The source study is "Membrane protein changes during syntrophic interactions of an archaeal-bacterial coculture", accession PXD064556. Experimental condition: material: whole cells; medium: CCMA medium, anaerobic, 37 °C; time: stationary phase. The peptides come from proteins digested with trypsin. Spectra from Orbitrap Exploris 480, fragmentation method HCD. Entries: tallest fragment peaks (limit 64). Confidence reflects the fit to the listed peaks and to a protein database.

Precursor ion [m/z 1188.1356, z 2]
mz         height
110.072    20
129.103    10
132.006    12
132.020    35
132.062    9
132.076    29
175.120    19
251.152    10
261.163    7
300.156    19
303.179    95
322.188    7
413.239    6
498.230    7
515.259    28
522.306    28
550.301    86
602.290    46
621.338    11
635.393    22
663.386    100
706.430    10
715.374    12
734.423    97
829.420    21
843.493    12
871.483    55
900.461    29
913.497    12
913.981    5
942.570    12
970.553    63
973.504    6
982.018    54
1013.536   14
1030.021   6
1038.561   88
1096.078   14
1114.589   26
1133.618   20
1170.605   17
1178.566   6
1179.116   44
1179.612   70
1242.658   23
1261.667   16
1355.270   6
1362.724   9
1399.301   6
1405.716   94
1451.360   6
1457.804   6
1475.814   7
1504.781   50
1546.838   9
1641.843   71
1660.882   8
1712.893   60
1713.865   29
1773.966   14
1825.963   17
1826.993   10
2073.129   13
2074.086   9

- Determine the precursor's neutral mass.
  The value is 2374.257 Da, the product of (m/z − 1.00728) and 2.

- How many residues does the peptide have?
  Length: 22 residues.

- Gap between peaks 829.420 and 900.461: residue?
  Gap 71.041: alanine (A), residue mass 71.037.

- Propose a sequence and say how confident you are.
  1. ALDIHLAHVYQTLANISPDGAR	confident

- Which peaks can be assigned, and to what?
  * 663.386 = b6
* 734.423 = b7
* 303.179 = y3
* 1405.716 = y13
* 1038.561 = y19++
* 550.301 = b5
* 1641.843 = y15
* 1179.612 = prec-NH3++
* 970.553 = b9
* 1712.893 = y16
* 871.483 = b8
* 982.018 = y18++
* 1504.781 = y14
* 602.290 = y6
* 1179.116 = prec-H2O++
* 900.461 = y9
* 515.259 = y5
* 522.306 = a5
* 1114.589 = y11
* 1242.658 = y12
* 635.393 = a6
* 829.420 = y8
* 1133.618 = b10
* 110.072 = immonium H
* 300.156 = b3
* 175.120 = y1
* 1825.963 = y17
* 1261.667 = b11
* 1096.078 = y20++
* 1013.536 = y10
* 1773.966 = b16
* 843.493 = a8
* 913.497 = y17++
* 715.374 = y7
* 251.152 = internal IH
* 706.430 = a7
* 1362.724 = b12
* 1546.838 = b14
* 1660.882 = b15
* 498.230 = y5-NH3
* 1475.814 = b13
* 322.188 = internal HLA
* 973.504 = y18-NH3++
* 413.239 = b4
* 1457.804 = b13-H2O

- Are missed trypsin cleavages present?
  None were missed.

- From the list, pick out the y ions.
  y1, y3, y5, y6, y7, y8, y9, y10, y11, y12, y13, y14, y15, y16, y17, y18, y19 and y20.

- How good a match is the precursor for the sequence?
  The computed m/z is 1188.1269; the error is therefore +7.3 ppm.